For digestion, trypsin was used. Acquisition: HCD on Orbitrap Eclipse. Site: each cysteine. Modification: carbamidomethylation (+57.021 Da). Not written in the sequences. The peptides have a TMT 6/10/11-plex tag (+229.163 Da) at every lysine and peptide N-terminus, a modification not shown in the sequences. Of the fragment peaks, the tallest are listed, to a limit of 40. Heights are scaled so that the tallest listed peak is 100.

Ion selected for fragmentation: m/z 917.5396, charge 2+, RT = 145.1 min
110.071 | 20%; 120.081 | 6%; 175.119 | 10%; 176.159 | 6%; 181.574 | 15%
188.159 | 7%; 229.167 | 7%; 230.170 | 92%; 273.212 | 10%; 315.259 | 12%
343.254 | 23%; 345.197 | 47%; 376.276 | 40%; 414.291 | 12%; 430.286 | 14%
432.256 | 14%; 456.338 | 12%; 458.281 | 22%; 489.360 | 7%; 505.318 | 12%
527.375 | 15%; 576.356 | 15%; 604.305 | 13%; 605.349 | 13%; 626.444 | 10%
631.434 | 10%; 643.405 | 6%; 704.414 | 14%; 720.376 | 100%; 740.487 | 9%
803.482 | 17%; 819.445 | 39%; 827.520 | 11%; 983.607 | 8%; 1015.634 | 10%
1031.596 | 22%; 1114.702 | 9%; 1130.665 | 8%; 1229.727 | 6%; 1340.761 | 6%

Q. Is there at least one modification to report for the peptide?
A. No modifications to list.

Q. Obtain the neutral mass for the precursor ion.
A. The m/z less the proton mass (1.00728), all multiplied by 2, is 1833.065 Da.

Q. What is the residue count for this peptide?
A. Number of residues: 12.

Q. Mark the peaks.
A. 376.276 [y(1) +K] | 505.318 [y(2) +E] | 576.356 [y(3) +A] | 704.414 [y(4) +Q] | 803.482 [y(5) +V] | 1015.634 [y(7) +VI] | 1114.702 [y(8) +V] | 1229.727 [y(9) +D] | 345.197 [b(1) +D] | 458.281 [b(2) +L] | 605.349 [b(3) +F] | 720.376 [b(4) +D] | 819.445 [b(5) +V] | 1031.596 [b(7) +VI] | 1130.665 [b(8) +V] | 430.286 [a(2)] | 120.081 [immonium F] | 230.170 [intact tag]

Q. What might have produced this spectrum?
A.
* DLFDVVIVQAEK [almost certain, 99%]

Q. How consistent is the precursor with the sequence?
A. Error in ppm: -0.4 (calculated m/z 917.5399).

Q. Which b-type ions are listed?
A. b1, b2, b3, b4, b5, b7 and b8.

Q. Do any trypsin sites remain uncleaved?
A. The peptide contains none.